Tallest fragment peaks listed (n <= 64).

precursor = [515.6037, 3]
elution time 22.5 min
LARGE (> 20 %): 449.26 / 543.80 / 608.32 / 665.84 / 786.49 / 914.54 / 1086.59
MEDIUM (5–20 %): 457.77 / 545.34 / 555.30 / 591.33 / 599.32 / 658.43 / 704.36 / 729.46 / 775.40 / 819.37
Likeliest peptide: TLDEGDQGALKEIR (prob. 0.99)
Modified residues: none
Precursor mass error: +3.3 ppm
Intensity explained: 85%
Bond coverage: 8 of 13
Order not fixed by the main ion series: T1-L2, G5-D6, K11-R14
Peak labels:
y4+: 545.34
y5+: 658.43
y6+: 729.46
y7+: 786.49
y8+: 914.54
y8++: 457.77
y10+: 1086.59
y10++: 543.80
y11++: 608.32
y12++: 665.84
y8-NH3++: 449.26
y11-H2O++: 599.32

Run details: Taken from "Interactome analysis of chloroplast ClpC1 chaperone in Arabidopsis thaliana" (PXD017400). The sample derives from Arabidopsis thaliana. In vivo substrate trapping of the chloroplast chaperone CLPC1 in Arabidopsis thaliana. Rosette leaf extracts from plants expressing STREPII-tagged CLPC1 wild type or a Walker B trap mutant were affinity purified and analysed by gel-slice LC-MS/MS to find enriched interactors. The sample: material: rosette leaf, StrepTactin affinity eluate. The proteins underwent trypsin digestion. Instrument of acquisition: Q Exactive.